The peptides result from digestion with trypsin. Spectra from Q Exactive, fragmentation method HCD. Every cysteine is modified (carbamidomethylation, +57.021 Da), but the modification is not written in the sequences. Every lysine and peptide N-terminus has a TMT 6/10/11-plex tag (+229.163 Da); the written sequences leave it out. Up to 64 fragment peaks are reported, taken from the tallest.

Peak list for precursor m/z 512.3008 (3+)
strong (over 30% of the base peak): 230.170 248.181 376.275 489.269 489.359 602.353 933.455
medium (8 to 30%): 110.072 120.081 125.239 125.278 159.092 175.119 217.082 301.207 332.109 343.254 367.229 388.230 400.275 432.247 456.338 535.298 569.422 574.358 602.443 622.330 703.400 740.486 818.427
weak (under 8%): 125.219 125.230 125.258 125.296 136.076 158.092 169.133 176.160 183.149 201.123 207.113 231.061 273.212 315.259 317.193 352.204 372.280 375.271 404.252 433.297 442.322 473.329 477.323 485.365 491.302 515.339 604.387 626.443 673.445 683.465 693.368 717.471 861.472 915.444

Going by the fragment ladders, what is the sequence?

Precursor m/z 512.3008, charge 3+, neutral mass 1533.881 Da.

y series | from C-terminus | start H2O + H+ (19.018):
y1 376.275: +357.257 = K(+229.16)
y2 489.359: +113.084 = L/I
y3 602.443: +113.084 = L/I
y4 717.471: +115.028 = D
Going from the last y ion to the whole peptide (MH+): 817.42 = an open gap

In the b series, reading runs from the N-terminus and begins at a proton (1.007):
b1 301.207: +300.200 = A with the terminal +229.16
b2 432.247: +131.040 = M
b3 489.269: +57.022 = G
b4 602.353: +113.084 = L/I
b5 703.400: +101.047 = T
b6 818.427: +115.027 = D
b7 933.455: +115.028 = D
The last b ion falls 583.42 short of MH+ minus water, which corresponds to an open gap

The peptide in the match is AMGLTDDIIK, at 1533.884 Da by calculation. Caveat: nothing in these steps tells L from I.

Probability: 99%
Assigned peaks:
489.359 y2
376.275 y1
933.455 b7
230.170 cleaved tag
489.269 b3
602.353 b4
432.247 b2
574.358 a4
301.207 b1
818.427 b6
332.109 internal TDD
703.400 b5
602.443 y3
217.082 internal TD
717.471 y4
915.444 b7-H2O
273.212 a1
231.061 internal DD
404.252 a2